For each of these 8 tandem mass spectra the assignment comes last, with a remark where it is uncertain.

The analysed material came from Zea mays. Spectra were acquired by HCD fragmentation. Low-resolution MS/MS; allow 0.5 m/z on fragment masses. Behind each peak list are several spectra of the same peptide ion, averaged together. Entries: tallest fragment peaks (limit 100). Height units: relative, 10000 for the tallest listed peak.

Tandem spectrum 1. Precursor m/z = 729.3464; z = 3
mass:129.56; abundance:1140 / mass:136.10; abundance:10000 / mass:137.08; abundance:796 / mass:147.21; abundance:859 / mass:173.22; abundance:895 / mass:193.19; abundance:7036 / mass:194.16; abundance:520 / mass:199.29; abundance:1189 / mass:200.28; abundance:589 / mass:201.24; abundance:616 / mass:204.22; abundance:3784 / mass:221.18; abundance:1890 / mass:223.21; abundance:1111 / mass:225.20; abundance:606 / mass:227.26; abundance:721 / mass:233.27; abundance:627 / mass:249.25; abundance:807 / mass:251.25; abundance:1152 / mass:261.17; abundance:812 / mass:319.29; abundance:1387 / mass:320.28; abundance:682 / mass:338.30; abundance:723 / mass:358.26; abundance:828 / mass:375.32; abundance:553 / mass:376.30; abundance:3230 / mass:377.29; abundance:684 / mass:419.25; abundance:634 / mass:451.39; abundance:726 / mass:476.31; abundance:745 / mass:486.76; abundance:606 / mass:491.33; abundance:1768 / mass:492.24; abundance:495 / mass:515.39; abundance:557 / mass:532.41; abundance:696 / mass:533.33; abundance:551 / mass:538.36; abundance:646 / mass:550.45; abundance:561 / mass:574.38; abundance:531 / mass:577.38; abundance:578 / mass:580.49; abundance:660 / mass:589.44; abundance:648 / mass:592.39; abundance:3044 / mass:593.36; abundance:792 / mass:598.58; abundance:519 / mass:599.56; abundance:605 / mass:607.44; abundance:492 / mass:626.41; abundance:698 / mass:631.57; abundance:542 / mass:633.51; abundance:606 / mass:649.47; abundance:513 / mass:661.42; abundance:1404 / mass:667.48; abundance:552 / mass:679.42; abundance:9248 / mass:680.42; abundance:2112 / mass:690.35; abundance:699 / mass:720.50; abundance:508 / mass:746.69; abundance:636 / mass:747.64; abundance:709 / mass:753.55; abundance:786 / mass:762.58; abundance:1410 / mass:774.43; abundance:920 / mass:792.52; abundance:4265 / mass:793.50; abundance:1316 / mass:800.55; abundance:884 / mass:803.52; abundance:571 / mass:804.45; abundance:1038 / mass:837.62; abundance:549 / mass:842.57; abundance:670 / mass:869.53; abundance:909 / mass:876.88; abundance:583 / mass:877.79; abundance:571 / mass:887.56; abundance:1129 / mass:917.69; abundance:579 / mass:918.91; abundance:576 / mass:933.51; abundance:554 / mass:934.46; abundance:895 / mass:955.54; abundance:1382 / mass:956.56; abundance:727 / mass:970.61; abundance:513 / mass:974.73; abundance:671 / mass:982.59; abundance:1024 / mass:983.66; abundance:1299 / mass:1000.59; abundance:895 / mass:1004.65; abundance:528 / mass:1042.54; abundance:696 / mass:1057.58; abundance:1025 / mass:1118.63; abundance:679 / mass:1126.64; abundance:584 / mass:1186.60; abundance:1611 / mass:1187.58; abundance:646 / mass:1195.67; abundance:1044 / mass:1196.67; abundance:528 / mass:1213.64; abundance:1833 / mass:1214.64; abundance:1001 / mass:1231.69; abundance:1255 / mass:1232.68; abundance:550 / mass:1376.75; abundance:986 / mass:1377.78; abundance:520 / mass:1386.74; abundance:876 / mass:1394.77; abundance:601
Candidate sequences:
  GYESIIHSIGSSYLSTDGN(+0.98)GK, secure, 99%
Marked peaks:
* 136.10 = immonium Y
* 147.21 = y1
* 193.19 = a2
* 204.22 = y2
* 221.18 = b2
* 319.29 = y3
* 358.26 = y4-H2O
* 376.30 = y4
* 377.29 = y4 isotope
* 419.25 = b4-H2O
* 491.33 = y5
* 492.24 = y5 isotope
* 532.41 = b5-H2O
* 550.45 = b5
* 574.38 = y6-H2O
* 592.39 = y6
* 593.36 = y6 isotope
* 661.42 = y7-H2O
* 679.42 = y7
* 680.42 = y7 isotope
* 762.58 = y15^2+
* 774.43 = y8-H2O
* 792.52 = y8
* 793.50 = y8 isotope
* 800.55 = b7
* 869.53 = b8-H2O
* 887.56 = b8
* 934.46 = b18^2+
* 955.54 = y9
* 956.56 = y9 isotope
* 982.59 = b9-H2O
* 1000.59 = b9
* 1042.54 = y10
* 1057.58 = b10
* 1126.64 = b11-H2O
* 1186.60 = y12
* 1187.58 = y12 isotope
* 1231.69 = b12
* 1232.68 = b12 isotope
* 1376.75 = b13-H2O
* 1377.78 = b13-H2O isotope
* 1386.74 = y14
* 1394.77 = b13

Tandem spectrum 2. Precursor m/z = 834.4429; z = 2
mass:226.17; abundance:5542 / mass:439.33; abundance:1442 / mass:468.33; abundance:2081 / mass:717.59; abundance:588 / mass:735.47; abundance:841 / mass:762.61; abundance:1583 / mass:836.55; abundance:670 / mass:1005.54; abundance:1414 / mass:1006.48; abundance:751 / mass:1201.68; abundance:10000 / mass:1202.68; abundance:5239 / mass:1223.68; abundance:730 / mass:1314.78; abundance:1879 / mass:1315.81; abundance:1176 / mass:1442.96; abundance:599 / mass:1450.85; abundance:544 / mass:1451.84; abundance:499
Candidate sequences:
  KPQLPVVGDC(+57.02)EVGAAK, probable, 90%
Source protein: Anamorsin homolog (B6TB21)
Marked peaks:
* 226.17 = b2
* 439.33 = a4
* 762.61 = b7
* 1005.54 = y10
* 1006.48 = y10 isotope
* 1201.68 = y12
* 1202.68 = y12 isotope
* 1223.68 = b11
* 1314.78 = y13
* 1315.81 = y13 isotope
* 1442.96 = y14
* 1450.85 = b14
* 1451.84 = b14 isotope

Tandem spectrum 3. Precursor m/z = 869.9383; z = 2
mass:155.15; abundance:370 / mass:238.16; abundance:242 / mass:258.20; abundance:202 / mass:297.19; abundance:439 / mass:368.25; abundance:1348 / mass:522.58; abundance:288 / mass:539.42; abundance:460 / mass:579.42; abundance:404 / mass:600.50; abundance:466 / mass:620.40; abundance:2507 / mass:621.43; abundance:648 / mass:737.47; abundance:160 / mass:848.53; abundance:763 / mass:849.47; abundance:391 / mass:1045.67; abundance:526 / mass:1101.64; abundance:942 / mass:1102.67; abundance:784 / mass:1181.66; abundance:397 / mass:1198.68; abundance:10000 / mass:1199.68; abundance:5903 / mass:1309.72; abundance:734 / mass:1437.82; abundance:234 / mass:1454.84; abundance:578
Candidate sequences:
  GVQGAQPGPVLDWMQR, probable, 90%
Marked peaks:
* 620.40 = y4 or b7-H2O
* 848.53 = y6
* 849.47 = y6 isotope
* 1101.64 = y9
* 1181.66 = y10-NH3
* 1198.68 = y10
* 1199.68 = y10 isotope
* 1309.72 = y11-NH3
* 1437.82 = y13-NH3
* 1454.84 = y13

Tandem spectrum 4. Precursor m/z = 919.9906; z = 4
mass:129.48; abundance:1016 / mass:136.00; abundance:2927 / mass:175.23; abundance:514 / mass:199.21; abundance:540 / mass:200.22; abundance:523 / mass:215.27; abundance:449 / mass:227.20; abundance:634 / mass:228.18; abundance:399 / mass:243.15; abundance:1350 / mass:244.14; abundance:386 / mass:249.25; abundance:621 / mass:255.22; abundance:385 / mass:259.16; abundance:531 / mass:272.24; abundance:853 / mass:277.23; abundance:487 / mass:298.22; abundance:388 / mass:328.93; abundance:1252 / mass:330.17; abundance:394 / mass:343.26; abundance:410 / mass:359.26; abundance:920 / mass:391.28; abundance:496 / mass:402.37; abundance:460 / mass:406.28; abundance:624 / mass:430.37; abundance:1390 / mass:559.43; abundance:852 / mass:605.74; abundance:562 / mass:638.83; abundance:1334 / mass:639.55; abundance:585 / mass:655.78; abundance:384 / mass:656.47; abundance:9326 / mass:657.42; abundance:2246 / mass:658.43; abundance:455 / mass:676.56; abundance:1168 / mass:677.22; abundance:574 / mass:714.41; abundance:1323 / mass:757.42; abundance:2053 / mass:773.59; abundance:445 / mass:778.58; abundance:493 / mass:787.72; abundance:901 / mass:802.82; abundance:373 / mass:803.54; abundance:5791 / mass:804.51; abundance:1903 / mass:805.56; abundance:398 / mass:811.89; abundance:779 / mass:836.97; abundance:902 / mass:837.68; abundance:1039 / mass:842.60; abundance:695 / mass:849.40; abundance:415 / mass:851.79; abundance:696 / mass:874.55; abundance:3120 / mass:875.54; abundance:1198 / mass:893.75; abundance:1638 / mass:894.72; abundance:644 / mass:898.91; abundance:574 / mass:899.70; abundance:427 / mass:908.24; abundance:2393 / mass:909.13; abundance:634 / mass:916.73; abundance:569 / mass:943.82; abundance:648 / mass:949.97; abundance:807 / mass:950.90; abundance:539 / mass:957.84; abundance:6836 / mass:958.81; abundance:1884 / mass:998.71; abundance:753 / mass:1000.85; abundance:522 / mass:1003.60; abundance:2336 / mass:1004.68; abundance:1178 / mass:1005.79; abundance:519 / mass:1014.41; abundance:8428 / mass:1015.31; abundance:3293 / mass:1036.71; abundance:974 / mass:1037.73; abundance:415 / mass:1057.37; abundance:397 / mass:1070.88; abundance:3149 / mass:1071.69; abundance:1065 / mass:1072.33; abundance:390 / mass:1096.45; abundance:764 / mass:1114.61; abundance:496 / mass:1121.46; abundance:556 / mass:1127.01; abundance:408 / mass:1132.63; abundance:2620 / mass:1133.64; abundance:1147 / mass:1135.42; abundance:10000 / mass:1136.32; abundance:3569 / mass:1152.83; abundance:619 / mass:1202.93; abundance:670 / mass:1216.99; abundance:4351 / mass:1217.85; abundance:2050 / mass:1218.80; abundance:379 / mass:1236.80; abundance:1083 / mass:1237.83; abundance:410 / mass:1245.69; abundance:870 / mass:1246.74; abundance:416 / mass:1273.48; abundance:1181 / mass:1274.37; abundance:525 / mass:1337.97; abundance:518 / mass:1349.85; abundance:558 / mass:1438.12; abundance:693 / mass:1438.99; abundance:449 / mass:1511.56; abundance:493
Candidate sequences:
  KIPVLLHDGRPVC(+57.02)ESLVILEYLEEAFPEASPR, secure, 99%
Marked peaks:
* 175.23 = y1
* 255.22 = y2-NH3
* 272.24 = y2
* 328.93 = y6^2+
* 359.26 = y3
* 402.37 = y7^2+
* 430.37 = y4
* 559.43 = y5
* 638.83 = b17^3+
* 656.47 = y6
* 657.42 = y6 isotope
* 676.56 = b18^3+
* 714.41 = b19^3+
* 757.42 = b20^3+
* 803.54 = y7
* 804.51 = y7 isotope
* 874.55 = y8
* 875.54 = y8 isotope
* 908.24 = b16^2+
* 916.73 = b8
* 957.84 = b17^2+
* 1003.60 = y9
* 1004.68 = y9 isotope
* 1014.41 = b18^2+
* 1070.88 = b19^2+
* 1114.61 = y10-H2O
* 1132.63 = y10
* 1133.64 = y10 isotope
* 1135.42 = b20^2+
* 1216.99 = b21^2+
* 1245.69 = y11
* 1246.74 = y11 isotope
* 1273.48 = b22^2+
* 1337.97 = b23^2+
* 1438.12 = b25^2+
* 1511.56 = b26^2+

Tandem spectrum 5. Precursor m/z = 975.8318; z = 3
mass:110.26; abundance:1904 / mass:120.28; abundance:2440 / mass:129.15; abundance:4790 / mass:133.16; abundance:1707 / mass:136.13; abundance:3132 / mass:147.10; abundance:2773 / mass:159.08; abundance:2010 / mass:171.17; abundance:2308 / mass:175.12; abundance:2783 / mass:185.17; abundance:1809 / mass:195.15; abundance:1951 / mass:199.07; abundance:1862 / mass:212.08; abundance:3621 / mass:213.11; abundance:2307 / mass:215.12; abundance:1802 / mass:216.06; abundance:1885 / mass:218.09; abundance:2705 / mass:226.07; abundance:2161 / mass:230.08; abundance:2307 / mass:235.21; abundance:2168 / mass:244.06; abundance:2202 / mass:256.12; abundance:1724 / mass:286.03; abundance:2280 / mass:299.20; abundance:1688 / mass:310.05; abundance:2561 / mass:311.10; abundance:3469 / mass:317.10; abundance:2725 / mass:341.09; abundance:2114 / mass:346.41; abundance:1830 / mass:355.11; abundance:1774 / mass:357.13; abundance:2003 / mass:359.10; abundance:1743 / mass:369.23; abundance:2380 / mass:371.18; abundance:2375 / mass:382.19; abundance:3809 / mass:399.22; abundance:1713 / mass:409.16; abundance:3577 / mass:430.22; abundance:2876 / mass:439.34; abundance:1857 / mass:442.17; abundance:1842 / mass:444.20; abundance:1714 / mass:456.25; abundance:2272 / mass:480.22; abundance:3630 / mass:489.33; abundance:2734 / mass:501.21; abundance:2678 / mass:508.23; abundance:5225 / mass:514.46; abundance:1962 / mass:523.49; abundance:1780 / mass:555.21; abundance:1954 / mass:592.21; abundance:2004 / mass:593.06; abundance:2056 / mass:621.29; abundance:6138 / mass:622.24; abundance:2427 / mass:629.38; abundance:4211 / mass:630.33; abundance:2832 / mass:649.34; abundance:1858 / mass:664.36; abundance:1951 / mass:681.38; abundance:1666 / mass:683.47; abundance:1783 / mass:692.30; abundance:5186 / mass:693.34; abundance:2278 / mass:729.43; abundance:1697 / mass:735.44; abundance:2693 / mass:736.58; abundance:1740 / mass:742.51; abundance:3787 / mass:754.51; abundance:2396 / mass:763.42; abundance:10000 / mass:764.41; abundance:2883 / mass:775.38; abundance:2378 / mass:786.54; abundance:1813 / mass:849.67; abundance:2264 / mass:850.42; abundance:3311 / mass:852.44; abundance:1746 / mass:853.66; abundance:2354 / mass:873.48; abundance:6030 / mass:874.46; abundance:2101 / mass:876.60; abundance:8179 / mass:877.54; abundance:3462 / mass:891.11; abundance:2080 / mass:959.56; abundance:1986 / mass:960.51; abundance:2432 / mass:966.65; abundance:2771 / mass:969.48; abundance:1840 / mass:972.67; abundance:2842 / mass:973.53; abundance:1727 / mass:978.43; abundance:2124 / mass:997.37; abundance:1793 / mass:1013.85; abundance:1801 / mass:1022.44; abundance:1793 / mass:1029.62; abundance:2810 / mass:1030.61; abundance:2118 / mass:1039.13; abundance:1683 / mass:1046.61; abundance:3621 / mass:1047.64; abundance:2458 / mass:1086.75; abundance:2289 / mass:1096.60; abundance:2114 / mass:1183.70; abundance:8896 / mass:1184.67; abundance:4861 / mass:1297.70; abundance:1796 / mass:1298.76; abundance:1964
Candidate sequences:
  HGDVVIAAITSC(+57.02)TN(+0.98)TSNPNVMLGAALVAK, uncertain, 50%
  HGDVVIAAITSC(+57.02)TNTSN(+0.98)PNVMLGAALVAK, outside chance, 35%
  HGDVVIAAITSC(+57.02)TNTSNPN(+0.98)VMLGAALVAK, outside chance, 10%
These differ only in where the modification sits.
Marked peaks (first sequence):
* 129.15 = y1-H2O
* 147.10 = y1
* 159.08 = y3^2+
* 195.15 = b2
* 218.09 = y2
* 299.20 = y3-H2O
* 310.05 = b3
* 311.10 = b6^2+
* 317.10 = y3
* 382.19 = b8^2+
* 409.16 = b4
* 430.22 = y4
* 489.33 = b10^2+
* 501.21 = y5
* 508.23 = b5
* 621.29 = b6
* 622.24 = b6 isotope
* 629.38 = y7
* 649.34 = y13^2+
* 664.36 = a7
* 692.30 = b7
* 693.34 = b7 isotope
* 742.51 = y8
* 763.42 = b8
* 764.41 = b8 isotope
* 873.48 = y9
* 874.46 = y9 isotope
* 876.60 = b9
* 877.54 = b9 isotope
* 959.56 = b10-H2O
* 972.67 = y10
* 973.53 = y10 isotope
* 1086.75 = y11
* 1183.70 = y12
* 1184.67 = y12 isotope
* 1297.70 = y13

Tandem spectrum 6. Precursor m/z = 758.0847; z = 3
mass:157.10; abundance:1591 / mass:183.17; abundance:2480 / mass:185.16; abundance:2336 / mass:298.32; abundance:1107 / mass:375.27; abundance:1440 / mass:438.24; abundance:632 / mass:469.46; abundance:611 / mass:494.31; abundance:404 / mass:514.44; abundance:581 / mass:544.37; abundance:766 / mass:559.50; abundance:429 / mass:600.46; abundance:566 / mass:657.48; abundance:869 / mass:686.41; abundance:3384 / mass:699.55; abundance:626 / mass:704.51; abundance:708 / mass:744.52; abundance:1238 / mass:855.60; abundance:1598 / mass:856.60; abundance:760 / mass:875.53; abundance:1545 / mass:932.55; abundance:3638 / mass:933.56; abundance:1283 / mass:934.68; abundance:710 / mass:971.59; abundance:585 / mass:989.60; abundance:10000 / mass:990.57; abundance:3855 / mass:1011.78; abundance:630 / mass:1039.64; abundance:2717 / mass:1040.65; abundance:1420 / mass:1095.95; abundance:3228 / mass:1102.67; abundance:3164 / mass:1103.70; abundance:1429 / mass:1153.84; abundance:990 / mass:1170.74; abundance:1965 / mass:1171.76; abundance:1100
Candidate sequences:
  LAELSGKGVTTIIGGGDSVAAVEK, probable, 90%
Marked peaks:
* 185.16 = b2
* 375.27 = y3
* 438.24 = y9^2+
* 514.44 = b5
* 686.41 = y7-NH3
* 855.60 = b9
* 856.60 = b9 isotope
* 875.53 = y9
* 932.55 = y10
* 933.56 = y10 isotope
* 989.60 = y11
* 990.57 = y11 isotope
* 1039.64 = b11-H2O
* 1102.67 = y12
* 1103.70 = y12 isotope
* 1170.74 = b12
* 1171.76 = b12 isotope

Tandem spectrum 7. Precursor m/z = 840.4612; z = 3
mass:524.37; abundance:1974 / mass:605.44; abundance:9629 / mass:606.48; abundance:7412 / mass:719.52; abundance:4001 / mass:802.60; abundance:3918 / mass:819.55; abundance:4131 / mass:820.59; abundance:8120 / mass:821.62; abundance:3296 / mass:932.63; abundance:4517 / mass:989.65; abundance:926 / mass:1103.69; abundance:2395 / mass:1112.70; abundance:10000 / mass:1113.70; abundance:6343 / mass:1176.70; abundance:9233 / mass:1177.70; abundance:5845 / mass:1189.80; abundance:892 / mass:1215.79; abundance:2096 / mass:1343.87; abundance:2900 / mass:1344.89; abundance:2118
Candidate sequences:
  IEIHLLTPQGLQPM(+15.99)LDVPIYGR, probable, 90%
Marked peaks:
* 605.44 = y5
* 719.52 = b6
* 819.55 = y7
* 820.59 = b7
* 821.62 = b7 isotope
* 932.63 = y8
* 1176.70 = y10
* 1177.70 = y10 isotope
* 1215.79 = b11
* 1343.87 = b12
* 1344.89 = b12 isotope

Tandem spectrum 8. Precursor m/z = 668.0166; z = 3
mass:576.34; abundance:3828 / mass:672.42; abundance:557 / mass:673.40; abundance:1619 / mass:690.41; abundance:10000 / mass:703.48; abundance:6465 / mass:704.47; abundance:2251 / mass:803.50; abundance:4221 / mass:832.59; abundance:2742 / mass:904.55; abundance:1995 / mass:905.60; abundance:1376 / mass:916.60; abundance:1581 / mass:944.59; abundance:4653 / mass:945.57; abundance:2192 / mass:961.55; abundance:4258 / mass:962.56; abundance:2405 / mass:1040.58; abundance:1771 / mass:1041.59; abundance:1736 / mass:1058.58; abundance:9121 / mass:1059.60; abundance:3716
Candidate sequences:
  IGAPPPPSGGLPGTLNSDQAR, probable, 90%
Source protein: Oxygen-evolving enhancer protein 3-1, chloroplastic (PSBQ1, Q41048)
Marked peaks:
* 576.34 = y5
* 672.42 = y6-H2O
* 673.40 = y6-NH3
* 690.41 = y6
* 803.50 = y7
* 832.59 = y17^2+
* 904.55 = y8
* 905.60 = y8 isotope
* 916.60 = y19^2+
* 944.59 = b11
* 945.57 = b11 isotope
* 961.55 = y9
* 962.56 = y9 isotope
* 1040.58 = y10-H2O
* 1058.58 = y10
* 1059.60 = y10 isotope